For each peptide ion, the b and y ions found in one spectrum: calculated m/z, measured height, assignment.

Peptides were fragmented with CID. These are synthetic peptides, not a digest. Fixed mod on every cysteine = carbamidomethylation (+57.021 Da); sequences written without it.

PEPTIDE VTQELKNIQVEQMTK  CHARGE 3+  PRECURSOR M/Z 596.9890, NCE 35
794.922(100) "y13(2+)"
735.371(48) "y6"
730.893(45) "y12(2+)"
527.798(41) "b9(2+)"
863.429(26) "y7"
636.302(25) "y5"
845.446(20) "y14(2+)"
821.927(17) "b14(2+)"
609.829(17) "y10(2+)"
577.332(16) "b10(2+)"
813.446(15) "b7"
666.371(15) "y11(2+)"
926.531(10) "b8"
463.769(9) "b8(2+)"
571.309(9) "b5"
201.123(8) "b2"
771.403(8) "b13(2+)"
432.218(6) "y7(2+)"
458.225(6) "b4"
507.260(6) "y4"
705.883(6) "b12(2+)"
641.854(5) "b11(2+)"
368.189(4) "y6(2+)"
1054.589(4) "b9"
699.404(3) "b6"
488.760(3) "y8(2+)"
379.201(3) "y3"
329.182(3) "b3"
407.227(2) "b7(2+)"
248.160(2) "y2"
545.782(2) "y9(2+)"
1153.658(1) "b10"
976.513(1) "y8"
1090.556(1) "y9"
318.655(1) "y5(2+)"
254.133(1) "y4(2+)"
350.205(1) "b6(2+)"
1282.700(1) "b11"
1410.759(1) "b12"
1218.651(1) "y10"

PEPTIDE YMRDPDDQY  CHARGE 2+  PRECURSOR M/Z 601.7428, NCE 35
511.206(100) "b8(2+)"
893.346(24) "b7"
566.239(19) "b4"
447.177(19) "b7(2+)"
1021.404(16) "b8"
908.374(14) "y7"
778.319(12) "b6"
451.212(10) "b3"
637.246(10) "y5"
752.273(7) "y6"
310.140(7) "y2"
182.081(5) "y1"
425.167(3) "y3"
295.111(3) "b2"
520.211(2) "y8(2+)"
1039.415(2) "y8"
663.292(1) "b5"
540.194(1) "y4"
454.691(1) "y7(2+)"
389.663(1) "b6(2+)"
332.150(1) "b5(2+)"

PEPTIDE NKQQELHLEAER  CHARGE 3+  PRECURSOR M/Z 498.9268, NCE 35
434.238(100) "y7(2+)"
617.325(97) "y5"
626.818(78) "y10(2+)"
377.696(40) "y6(2+)"
439.728(34) "b7(2+)"
628.305(30) "b5"
562.788(28) "y9(2+)"
504.241(17) "y4"
375.199(16) "y3"
243.145(15) "b2"
754.384(14) "y6"
741.389(11) "b6"
660.831(10) "b11(2+)"
371.198(9) "b6(2+)"
371.204(9) "b3"
175.119(8) "y1"
560.791(6) "b9(2+)"
690.865(5) "y11(2+)"
596.309(5) "b10(2+)"
867.468(3) "y7"
304.162(2) "y2"
996.511(2) "y8"
309.166(2) "y5(2+)"
878.448(2) "b7"
314.656(1) "b5(2+)"
250.135(1) "b4(2+)"
1124.569(1) "y9"
498.759(1) "y8(2+)"
499.262(1) "b4"
188.103(1) "y3(2+)"
991.532(1) "b8"
1120.575(1) "b9"

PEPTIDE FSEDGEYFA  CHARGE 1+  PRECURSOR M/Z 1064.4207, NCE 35
975.373(100) "b8"
828.305(48) "b7"
665.241(14) "b6"
479.177(7) "b4"
830.320(6) "y7"
701.278(3) "y6"
536.199(3) "b5"
586.251(3) "y5"
529.229(1) "y4"
400.187(1) "y3"
364.150(1) "b3"
917.352(1) "y8"

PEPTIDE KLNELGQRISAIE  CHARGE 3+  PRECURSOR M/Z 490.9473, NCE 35
605.849(100) "b11(2+)"
148.060(40) "y1"
570.330(26) "b10(2+)"
261.145(14) "y2"
470.272(13) "b8(2+)"
526.814(10) "b9(2+)"
332.182(6) "y3"
419.214(4) "y4"
532.298(3) "y5"
598.356(3) "b5"
671.870(3) "y12(2+)"
688.399(2) "y6"
344.703(2) "y6(2+)"
437.243(2) "y8(2+)"
615.328(2) "y11(2+)"
655.377(2) "b6"
299.682(2) "b5(2+)"
243.140(1) "b4(2+)"
408.732(1) "y7(2+)"
873.479(1) "y8"
783.436(1) "b7"
328.192(1) "b6(2+)"
558.306(1) "y10(2+)"
392.222(1) "b7(2+)"
242.186(1) "b2"
816.457(1) "y7"
356.229(1) "b3"
485.272(1) "b4"
939.537(1) "b8"
1210.690(1) "b11"

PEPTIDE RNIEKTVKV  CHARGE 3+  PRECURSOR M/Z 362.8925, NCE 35
485.296(100) "b8(2+)"
513.278(27) "b4"
384.235(19) "b3"
446.297(17) "y4"
421.248(11) "b7(2+)"
641.373(10) "b5"
345.250(10) "y3"
246.181(9) "y2"
574.392(8) "y5"
287.700(7) "y5(2+)"
118.086(6) "y1"
271.151(5) "b2"
223.652(4) "y4(2+)"
841.489(4) "b7"
371.714(3) "b6(2+)"
321.190(2) "b5(2+)"
173.128(2) "y3(2+)"
742.421(1) "b6"
257.143(1) "b4(2+)"
703.435(1) "y6"
465.785(1) "y8(2+)"
192.621(1) "b3(2+)"
816.519(1) "y7"
136.079(1) "b2(2+)"
123.594(1) "y2(2+)"

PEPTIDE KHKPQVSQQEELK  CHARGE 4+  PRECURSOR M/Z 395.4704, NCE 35
518.282(100) "y4"
467.267(99) "b8(2+)"
354.533(93) "b9(3+)"
440.562(70) "b11(3+)"
389.239(61) "y3"
311.847(47) "b8(3+)"
531.296(36) "b9(2+)"
260.197(32) "y2"
646.341(24) "y5"
484.260(24) "y12(3+)"
323.674(22) "y5(2+)"
403.238(22) "b7(2+)"
359.722(14) "b6(2+)"
660.339(12) "b11(2+)"
595.817(11) "b10(2+)"
147.113(10) "y1"
266.161(7) "b2"
259.645(5) "y4(2+)"
438.574(5) "y11(3+)"
269.161(3) "b7(3+)"
431.219(2) "y7(2+)"
491.309(2) "b4"
195.123(2) "y3(2+)"
240.150(2) "b6(3+)"
207.127(1) "b5(3+)"
246.158(1) "b4(2+)"
718.436(1) "b6"
619.367(1) "b5"
805.468(1) "b7"
544.783(1) "y9(2+)"
774.399(1) "y6"
657.357(1) "y11(2+)"

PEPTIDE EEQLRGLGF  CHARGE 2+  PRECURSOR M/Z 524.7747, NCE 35
223.108(100) "y2"
549.314(52) "y5"
826.442(41) "b7"
662.398(30) "y6"
166.086(24) "y1"
393.213(23) "y4"
790.457(21) "y7"
395.732(17) "y7(2+)"
656.336(14) "b5"
442.235(13) "b8(2+)"
387.151(11) "b3"
883.463(10) "b8"
259.092(5) "b2"
336.192(4) "y3"
413.725(3) "b7(2+)"
500.235(3) "b4"
713.358(2) "b6"
460.253(2) "y8(2+)"
919.500(1) "y8"
357.182(1) "b6(2+)"
328.672(1) "b5(2+)"
275.161(1) "y5(2+)"

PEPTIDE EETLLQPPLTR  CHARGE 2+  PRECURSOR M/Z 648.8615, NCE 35
583.356(100) "y5"
714.367(29) "b6"
711.415(27) "y6"
584.340(21) "y10(2+)"
586.308(13) "b5"
824.499(11) "y7"
473.224(3) "b4"
519.819(3) "y9(2+)"
1038.631(2) "y9"
937.583(2) "y8"
486.303(2) "y4"
360.140(1) "b3"
276.167(1) "y2"
259.092(1) "b2"
1021.556(1) "b9"
412.753(1) "y7(2+)"
356.211(1) "y6(2+)"
1122.604(1) "b10"
811.420(1) "b7"
469.295(1) "y8(2+)"
389.251(1) "y3"
292.182(1) "y5(2+)"
908.472(1) "b8"
1167.673(1) "y10"

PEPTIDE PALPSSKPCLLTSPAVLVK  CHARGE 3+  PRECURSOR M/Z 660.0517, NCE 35
848.987(100) "y16(2+)"
282.181(10) "b3"
814.503(4) "y8"
649.381(4) "y12(2+)"
800.461(3) "y15(2+)"
626.424(2) "y6"
713.429(2) "y13(2+)"
713.456(2) "y7"
756.945(1) "y14(2+)"
927.587(1) "y9"
582.826(1) "b11(2+)"
1297.755(1) "y12"
681.393(1) "b7"
553.298(1) "b6"
526.284(1) "b10(2+)"
916.521(1) "b18(2+)"
760.911(1) "b15(2+)"
810.445(1) "b16(2+)"
633.350(1) "b12(2+)"
379.234(1) "b4"
529.371(1) "y5"
1040.671(1) "y10"
359.265(1) "y3"
1051.560(1) "b10"
458.334(1) "y4"
466.266(1) "b5"
676.866(1) "b13(2+)"
313.715(1) "y6(2+)"
938.476(1) "b9"
357.231(1) "y7(2+)"
469.742(1) "b9(2+)"
1164.645(1) "b11"
778.446(1) "b8"
246.181(1) "y2"
1265.692(1) "b12"
464.297(1) "y9(2+)"
341.200(1) "b7(2+)"
725.392(1) "b14(2+)"
1425.850(1) "y13"
265.189(1) "y5(2+)"
866.987(1) "b17(2+)"

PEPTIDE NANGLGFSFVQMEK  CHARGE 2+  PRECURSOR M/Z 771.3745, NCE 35
1072.513(100) "y9"
868.423(47) "y7"
678.834(28) "y12(2+)"
1015.492(27) "y8"
1242.619(25) "y11"
535.254(21) "y4"
470.236(15) "b5"
1185.597(11) "y10"
781.391(11) "y6"
407.196(11) "y3"
634.323(10) "y5"
1007.495(10) "b10"
1356.662(8) "y12"
1395.636(7) "b13"
1135.553(7) "b11"
1266.594(5) "b12"
714.353(5) "y13(2+)"
674.326(5) "b7"
357.152(4) "b4"
908.426(3) "b9"
527.257(2) "b6"
276.155(2) "y2"
621.813(2) "y11(2+)"
300.130(1) "b3"
434.715(1) "y7(2+)"
593.302(1) "y10(2+)"